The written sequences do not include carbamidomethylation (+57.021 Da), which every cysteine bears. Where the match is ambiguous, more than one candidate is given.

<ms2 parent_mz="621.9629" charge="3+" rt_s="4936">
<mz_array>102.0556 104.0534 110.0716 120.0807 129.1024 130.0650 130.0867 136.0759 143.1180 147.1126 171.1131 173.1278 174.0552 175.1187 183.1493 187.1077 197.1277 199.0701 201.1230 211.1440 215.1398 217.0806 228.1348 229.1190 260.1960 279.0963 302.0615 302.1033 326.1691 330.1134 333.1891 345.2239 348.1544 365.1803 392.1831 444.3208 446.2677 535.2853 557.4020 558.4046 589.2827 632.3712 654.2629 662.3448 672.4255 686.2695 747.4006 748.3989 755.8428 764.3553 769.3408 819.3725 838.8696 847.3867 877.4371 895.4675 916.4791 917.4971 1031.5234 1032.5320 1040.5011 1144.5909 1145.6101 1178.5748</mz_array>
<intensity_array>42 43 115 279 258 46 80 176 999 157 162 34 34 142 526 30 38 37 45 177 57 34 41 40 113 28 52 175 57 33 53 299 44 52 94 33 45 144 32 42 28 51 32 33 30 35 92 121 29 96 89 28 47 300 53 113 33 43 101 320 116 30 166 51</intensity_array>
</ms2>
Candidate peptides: {"GIGVDNMHYLNDGLW[Dioxidation]K": "very likely"}
Chemical formula: C82H122N22O26S; Precursor error: +2.5 ppm; Precursor neutral mass: 1862.867 Da
Fragment ions: {"147.1126": "y1", "365.1803": "y2", "535.2853": "y4", "764.3553": "y6", "877.4371": "y7", "1040.5011": "y8", "589.2827": "y9^2", "769.3408": "y12^2", "847.3867": "y14^2", "171.1131": "b2", "228.1348": "b3", "129.1024": "y1-H2O", "130.0867": "y1-NH3", "348.1544": "y2-NH3", "838.8696": "y14-NH3^2", "143.1180": "a2", "104.0534": "imm M", "110.0716": "imm H", "136.0759": "imm Y"}

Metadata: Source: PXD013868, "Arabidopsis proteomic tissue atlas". Organism(s): Arabidopsis thaliana. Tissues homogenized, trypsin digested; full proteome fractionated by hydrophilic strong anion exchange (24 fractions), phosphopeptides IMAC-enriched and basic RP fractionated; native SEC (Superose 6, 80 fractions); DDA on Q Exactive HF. The sample: strain: Columbia-0; genotype: wild type. Protein cleavage by trypsin. Mass spectrometer Q Exactive HF, fragmentation HCD.